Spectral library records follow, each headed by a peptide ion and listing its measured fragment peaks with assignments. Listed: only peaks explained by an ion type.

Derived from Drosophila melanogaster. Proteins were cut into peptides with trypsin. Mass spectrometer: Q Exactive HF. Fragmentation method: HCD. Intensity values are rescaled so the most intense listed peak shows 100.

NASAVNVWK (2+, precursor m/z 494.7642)
<pre>
72.082(20.13) <Imm-V>
84.082(10.33) <Imm-K-NH3>
87.056(17.20) <a1>
129.102(8.75) <y1-H2O>
147.113(26.98) <y1>
158.093(100.00) <a2>
159.092(9.06) <Imm-W>
186.087(49.19) <b2>
214.119(14.22) <int. VN>
273.118(7.06) <b3>
285.158(8.31) <int. AVN>
333.195(45.41) <y2>
372.186(11.19) <int. SAVN>
384.225(11.68) <int. AVNV>
432.265(8.35) <y3>
546.305(23.46) <y4>
645.374(28.15) <y5>
716.409(29.13) <y6>
803.442(58.20) <y7>
</pre>
Est. probability: 0.99

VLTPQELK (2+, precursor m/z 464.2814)
<pre>
70.066(63.57) <Imm-P>
72.082(92.87) <Imm-V>
74.061(8.18) <Imm-T>
84.045(8.84) <Imm-E-H2O>
84.082(13.57) <Imm-K-NH3>
86.097(100.00) <Imm-L/I>
102.056(6.03) <Imm-E>
129.103(12.34) <y1-H2O>
130.087(9.00) <y1-NH3>
147.114(16.05) <y1>
185.166(96.68) <a2>
213.160(54.05) <b2>
215.140(9.53) <int. LT>
226.121(7.71) <int. PQ>
260.199(9.19) <y2>
307.680(13.48) <y5++>
314.209(5.31) <b3>
349.198(6.82) <y6-H2O++>
355.164(18.16) <int. PQE>
358.205(6.91) <y6++>
389.242(9.27) <y3>
405.743(6.43) <y7-H2O++>
456.211(13.20) <int. TPQE>
468.247(8.97) <int. PQEL>
517.304(9.62) <y4>
614.353(62.60) <y5>
697.392(8.00) <y6-H2O>
715.403(62.11) <y6>
828.486(9.67) <y7>
</pre>
Est. probability: 0.99

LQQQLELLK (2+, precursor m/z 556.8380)
<pre>
84.045(6.25) <Imm-E-H2O>
84.081(6.03) <Imm-K-NH3>
86.097(100.00) <Imm-L/I>
101.072(6.42) <Imm-Q>
129.102(8.24) <y1-H2O>
130.087(5.03) <y1-NH3>
147.113(15.81) <y1>
225.124(10.08) <b2-NH3>
242.151(21.84) <b2>
260.198(8.65) <y2>
353.184(4.77) <b3-NH3>
373.281(8.01) <y3>
491.290(3.66) <y8-H2O++>
502.324(8.53) <y4>
615.410(8.14) <y5>
726.435(3.90) <y6-NH3>
743.468(6.04) <y6>
853.511(6.60) <y7-H2O>
854.503(18.84) <y7-NH3>
871.530(33.11) <y7>
982.556(7.91) <y8-NH3>
999.584(3.95) <y8>
</pre>
Est. probability: 0.99

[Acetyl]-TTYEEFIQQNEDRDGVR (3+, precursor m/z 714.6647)
<pre>
175.120(7.32) <y1>
227.103(20.08) <b2-H2O>
237.124(26.76) <int. TY-CO>
259.094(4.10) <int. EE>
265.119(11.80) <int. TY>
293.115(7.89) <int. YE>
331.208(25.68) <y3>
380.185(2.76) <a3>
390.167(7.01) <b3-H2O>
394.163(6.11) <int. TYE>
408.178(6.03) <b3>
422.157(2.49) <int. YEE>
446.237(3.28) <y4>
480.735(2.06) <y8++>
537.220(3.91) <b4>
544.760(4.91) <y9++>
584.331(3.06) <y5-H2O>
599.784(3.53) <y10-H2O++>
600.275(4.78) <y10-NH3++>
602.339(7.02) <y5>
608.789(18.49) <y10++>
665.331(26.49) <y11++>
666.260(2.64) <b5>
730.353(2.55) <y12-NH3++>
738.865(43.90) <y12++>
794.385(11.79) <y13-H2O++>
803.386(62.06) <y13++>
858.899(17.82) <y14-H2O++>
867.907(100.00) <y14++>
943.421(2.87) <y8-NH3>
949.443(33.86) <y15++>
999.971(12.90) <y16++>
1071.485(4.62) <y9-NH3>
1199.554(3.95) <y10-NH3>
</pre>
Est. probability: 0.99

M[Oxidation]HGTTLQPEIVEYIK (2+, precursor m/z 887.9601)
<pre>
129.102(14.49) <y1-H2O>
147.112(17.00) <y1>
221.103(30.03) <b2-CH4SO>
285.102(32.72) <b2>
342.123(13.75) <b3>
423.262(15.77) <y3>
562.775(19.77) <b10++>
651.378(13.72) <y5>
721.366(18.66) <b7-CH4SO>
785.363(34.64) <b7>
855.956(24.36) <p-CH4SO++>
878.963(100.00) <p-H2O++>
990.558(81.81) <y8>
1118.590(18.07) <y9>
1231.683(18.95) <y10>
1332.740(24.65) <y11>
1490.823(58.13) <y13>
1515.691(17.46) <b13>
</pre>
Est. probability: 0.99

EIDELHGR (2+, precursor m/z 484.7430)
<pre>
84.045(10.24) <Imm-E-H2O>
86.097(50.39) <Imm-L/I>
102.056(21.40) <a1>
110.072(23.13) <Imm-H>
175.119(30.23) <y1>
215.139(100.00) <a2>
225.124(13.60) <b2-H2O>
232.141(41.03) <y2>
243.135(13.44) <b2>
245.077(28.63) <int. DE>
297.161(9.15) <y5-H2O++>
340.150(17.95) <b3-H2O>
358.161(5.08) <b3>
363.682(11.69) <y6++>
369.199(59.62) <y3>
469.193(12.02) <b4-H2O>
475.738(21.97) <p-H2O++>
482.285(38.19) <y4>
611.329(23.74) <y5>
709.326(8.53) <y6-NH3>
726.352(90.96) <y6>
</pre>
Est. probability: 0.99